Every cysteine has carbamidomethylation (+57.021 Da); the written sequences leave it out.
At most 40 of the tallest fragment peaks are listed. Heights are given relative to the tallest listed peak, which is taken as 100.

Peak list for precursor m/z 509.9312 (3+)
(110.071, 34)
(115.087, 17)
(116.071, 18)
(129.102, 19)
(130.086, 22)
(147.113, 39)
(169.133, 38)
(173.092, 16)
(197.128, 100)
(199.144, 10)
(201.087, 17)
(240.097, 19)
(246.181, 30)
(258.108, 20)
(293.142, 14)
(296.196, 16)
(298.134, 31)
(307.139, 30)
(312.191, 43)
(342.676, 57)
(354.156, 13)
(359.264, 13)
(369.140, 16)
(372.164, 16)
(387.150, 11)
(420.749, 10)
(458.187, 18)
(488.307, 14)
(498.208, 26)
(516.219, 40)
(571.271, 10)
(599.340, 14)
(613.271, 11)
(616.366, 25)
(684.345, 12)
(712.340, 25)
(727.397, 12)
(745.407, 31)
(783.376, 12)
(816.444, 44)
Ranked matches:
  SFHSGPVAEQEIVK (confidence 99%)
Modified residues: none
Calculated monoisotopic mass: 1526.7729 Da
Error: -0.7 ppm
Matched intensity: 80%
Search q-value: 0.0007
Observed mass: 1526.772 Da
Residues the ladder does not order: S1-H3, S4-G5
Peak assignments:
(110.071, 34) (imm(H))
(115.087, 17) (?)
(116.071, 18) (?)
(129.102, 19) (y(1)-H2O)
(130.086, 22) (y(1)-NH3)
(147.113, 39) (y(1))
(169.133, 38) (PV-CO internal)
(173.092, 16) (AE-CO internal)
(197.128, 100) (PV internal)
(199.144, 10) (?)
(201.087, 17) (AE internal)
(240.097, 19) (EQ-H2O internal)
(246.181, 30) (y(2))
(258.108, 20) (EQ internal)
(293.142, 14) (?)
(296.196, 16) (?)
(298.134, 31) (b(6)-H2O^2)
(307.139, 30) (b(6)^2)
(312.191, 43) (?)
(342.676, 57) (?)
(354.156, 13) (b(3)-H2O)
(359.264, 13) (y(3))
(369.140, 16) (EQE-H2O internal)
(372.164, 16) (b(3))
(387.150, 11) (EQE internal)
(420.749, 10) (?)
(458.187, 18) (AEQE internal)
(488.307, 14) (y(4))
(498.208, 26) (b(5)-H2O)
(516.219, 40) (b(5))
(571.271, 10) (?)
(599.340, 14) (y(5)-NH3)
(613.271, 11) (b(6))
(616.366, 25) (y(5))
(684.345, 12) (a(7))
(712.340, 25) (b(7))
(727.397, 12) (y(6)-H2O)
(745.407, 31) (y(6))
(783.376, 12) (b(8))
(816.444, 44) (y(7))

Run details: Sample details: genotype: wild type; material: lung. Proteolytic enzyme: trypsin. Fragmentation technique: HCD.